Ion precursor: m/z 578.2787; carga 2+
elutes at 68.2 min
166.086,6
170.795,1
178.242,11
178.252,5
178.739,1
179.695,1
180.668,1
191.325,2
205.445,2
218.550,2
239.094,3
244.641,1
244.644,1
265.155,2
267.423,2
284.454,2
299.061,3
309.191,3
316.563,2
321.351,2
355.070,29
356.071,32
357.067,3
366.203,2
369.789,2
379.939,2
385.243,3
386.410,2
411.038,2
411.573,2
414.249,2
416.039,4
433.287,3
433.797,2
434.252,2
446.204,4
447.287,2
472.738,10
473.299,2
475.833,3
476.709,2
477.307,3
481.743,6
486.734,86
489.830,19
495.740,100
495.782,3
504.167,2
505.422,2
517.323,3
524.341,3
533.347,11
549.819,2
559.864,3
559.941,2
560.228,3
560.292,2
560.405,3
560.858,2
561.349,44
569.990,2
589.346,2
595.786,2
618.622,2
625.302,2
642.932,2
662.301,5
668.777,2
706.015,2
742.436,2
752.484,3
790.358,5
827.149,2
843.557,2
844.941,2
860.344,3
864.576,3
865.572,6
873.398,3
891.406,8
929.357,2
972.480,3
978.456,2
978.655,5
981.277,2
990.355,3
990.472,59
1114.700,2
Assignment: APFQSMQTVF
Match confidence: very strong
Modified residues: none
Chemical formula: C53H78N12O15S
Calculated mass: 1154.5430 Da
Error: -0.2 ppm
Backbone bonds with an ion: 5 of 9
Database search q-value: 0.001
Protein match: Caprin-1 (CAPRIN1, Q14444)
Neutral mass: 1154.543 Da
Residues whose order the peaks leave open: A1-S5
Assigned peaks:
m/z 990.472: b9
m/z 891.406: b8
m/z 166.086: y1
m/z 790.358: b7
m/z 662.301: b6
m/z 873.398: b8-H2O
m/z 625.302: y5
m/z 366.203: y3
m/z 265.155: y2

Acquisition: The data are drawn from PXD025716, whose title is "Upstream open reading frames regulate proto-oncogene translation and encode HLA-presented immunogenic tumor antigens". Source organism: Homo sapiens. The sample: material: CD34-enriched hematopoietic progenitor cells from mobilized blood; clinical group: benign (no hematological malignancy); extract: HLA class I peptides (W6/32 immunoaffinity); method: nano-LC-MS/MS, Orbitrap Fusion Lumos, CID, positive. The analysis was done without digesting the sample with a protease. Fragmentation = CID.